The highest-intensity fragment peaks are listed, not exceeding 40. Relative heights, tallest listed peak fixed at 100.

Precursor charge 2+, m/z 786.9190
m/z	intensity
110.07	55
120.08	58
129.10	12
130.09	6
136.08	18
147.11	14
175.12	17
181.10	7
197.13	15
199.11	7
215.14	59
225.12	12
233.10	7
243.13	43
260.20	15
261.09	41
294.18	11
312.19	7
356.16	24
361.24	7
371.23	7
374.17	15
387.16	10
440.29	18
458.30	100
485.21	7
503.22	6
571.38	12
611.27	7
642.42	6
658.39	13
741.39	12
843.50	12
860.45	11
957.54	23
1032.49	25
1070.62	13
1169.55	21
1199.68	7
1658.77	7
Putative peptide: ELMELNSNALPTLK, 0.99
PTMs: none
Precursor mass error: +0.4 ppm
Share of listed intensity explained: 65%
Cleavages seen: 11 of 13
Source protein: Nibrin (LOC118264526, A0A9R0CXT1)
Residues: 554-567
Measured neutral mass: 1571.823 Da
Peaks accounted for: y1-H2O = 129.10; y1-NH3 = 130.09; y1 = 147.11; internal PT-H2O = 181.10; internal PT = 199.11; a2 = 215.14; b2-H2O = 225.12; internal ME-CO = 233.10; b2 = 243.13; y2 = 260.20; internal ME = 261.09; internal LPT-H2O = 294.18; internal LPT = 312.19; b3-H2O = 356.16; y3 = 361.24; b3 = 374.17; internal NSNA = 387.16; y4-H2O = 440.29; y4 = 458.30; b4-H2O = 485.21; b4 = 503.22; y5 = 571.38; y6 = 642.42; y8 = 843.50; y9 = 957.54; y10 = 1070.62; y11 = 1199.68

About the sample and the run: Organisms in this study: Spodoptera frugiperda and Trichoplusia ni. Sample details: strain: Sf21; material: cells; extract: tryptic peptides, high pH reversed-phase prefractionated; method: MaxQuant Andromeda peak list, HCD FTMS. The proteins underwent trypsin digestion. Fragments with a clear isotope pattern were recalculated as singly charged ions.